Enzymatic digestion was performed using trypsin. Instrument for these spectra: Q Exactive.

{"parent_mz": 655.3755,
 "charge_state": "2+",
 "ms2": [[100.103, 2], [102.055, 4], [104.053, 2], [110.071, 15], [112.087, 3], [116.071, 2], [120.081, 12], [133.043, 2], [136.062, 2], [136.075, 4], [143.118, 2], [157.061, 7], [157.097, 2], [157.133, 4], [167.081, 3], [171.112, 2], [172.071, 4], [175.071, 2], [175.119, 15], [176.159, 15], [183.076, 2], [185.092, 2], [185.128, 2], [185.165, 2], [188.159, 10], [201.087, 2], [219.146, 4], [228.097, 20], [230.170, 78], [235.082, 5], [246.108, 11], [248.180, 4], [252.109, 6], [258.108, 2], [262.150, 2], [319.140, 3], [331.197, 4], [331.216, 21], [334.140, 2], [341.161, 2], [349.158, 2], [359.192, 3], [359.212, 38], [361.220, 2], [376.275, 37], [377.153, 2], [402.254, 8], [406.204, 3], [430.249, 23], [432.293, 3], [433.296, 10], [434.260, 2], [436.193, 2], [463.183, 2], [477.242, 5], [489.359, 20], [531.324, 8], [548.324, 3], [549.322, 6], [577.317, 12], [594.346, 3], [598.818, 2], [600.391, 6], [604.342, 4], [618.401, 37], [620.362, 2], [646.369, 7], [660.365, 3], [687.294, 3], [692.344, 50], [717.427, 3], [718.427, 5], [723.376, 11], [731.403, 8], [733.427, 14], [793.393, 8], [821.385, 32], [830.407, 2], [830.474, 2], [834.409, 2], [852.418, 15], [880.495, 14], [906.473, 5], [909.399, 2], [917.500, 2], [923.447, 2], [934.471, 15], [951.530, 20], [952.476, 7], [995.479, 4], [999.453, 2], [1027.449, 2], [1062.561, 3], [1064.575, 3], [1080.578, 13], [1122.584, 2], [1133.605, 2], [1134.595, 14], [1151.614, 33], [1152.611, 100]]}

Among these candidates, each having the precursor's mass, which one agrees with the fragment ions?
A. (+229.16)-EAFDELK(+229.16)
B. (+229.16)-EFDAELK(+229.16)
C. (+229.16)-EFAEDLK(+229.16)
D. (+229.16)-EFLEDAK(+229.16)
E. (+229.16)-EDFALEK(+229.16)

Candidate A: (+229.16)-EAFDELK(+229.16).

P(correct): 99%
Labelled peaks: 102.06 -> imm(E), 120.08 -> imm(F), 230.17 -> tag ion, 331.22 -> a1, 334.14 -> AFD internal, 359.21 -> b1, 376.28 -> y1, 402.25 -> a2, 430.25 -> b2, 463.18 -> AFDE internal, 489.36 -> y2, 549.32 -> a3, 577.32 -> b3, 600.39 -> y3-H2O, 618.40 -> y3, 646.37 -> precursor-H2O^2, 692.34 -> b4, 733.43 -> y4, 793.39 -> a5, 821.39 -> b5, 880.50 -> y5, 906.47 -> a6, 934.47 -> b6, 951.53 -> y6